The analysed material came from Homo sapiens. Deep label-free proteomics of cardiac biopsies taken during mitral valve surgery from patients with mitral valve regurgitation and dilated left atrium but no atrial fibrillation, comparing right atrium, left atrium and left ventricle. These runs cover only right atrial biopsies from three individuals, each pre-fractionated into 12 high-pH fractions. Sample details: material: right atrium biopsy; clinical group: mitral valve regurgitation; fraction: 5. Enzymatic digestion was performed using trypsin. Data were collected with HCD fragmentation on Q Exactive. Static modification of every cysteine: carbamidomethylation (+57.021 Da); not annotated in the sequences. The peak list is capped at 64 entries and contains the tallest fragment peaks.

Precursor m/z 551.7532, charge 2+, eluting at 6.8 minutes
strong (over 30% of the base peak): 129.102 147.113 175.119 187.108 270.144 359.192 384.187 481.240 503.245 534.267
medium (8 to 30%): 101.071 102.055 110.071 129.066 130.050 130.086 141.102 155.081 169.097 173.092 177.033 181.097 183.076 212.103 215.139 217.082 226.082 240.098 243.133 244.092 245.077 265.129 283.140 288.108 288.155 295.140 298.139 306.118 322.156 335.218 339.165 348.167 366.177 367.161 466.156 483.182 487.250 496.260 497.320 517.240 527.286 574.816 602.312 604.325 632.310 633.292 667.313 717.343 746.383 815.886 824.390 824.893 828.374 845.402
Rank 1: EQQDVGSPDK, probability 0.99
PTMs: none
Molecular formula: C44H71N13O20
Theoretical neutral mass: 1101.4938 Da
Share of listed intensity explained: 28%
Bonds covered: 6 of 9
Protein match: Serine/threonine-protein kinase WNK2 (WNK2, Q9Y3S1)
Residues: 554-563
Organism: Homo sapiens
Annotation:
y1: 147.113
y3: 359.192
y5: 503.245
y6: 602.312
y7: 717.343
y8: 845.402
y1-H2O: 129.102
y1-NH3: 130.086
y8-NH3: 828.374
b2-H2O: 240.098
b4-H2O: 483.182
a1: 102.055
imm Q: 101.071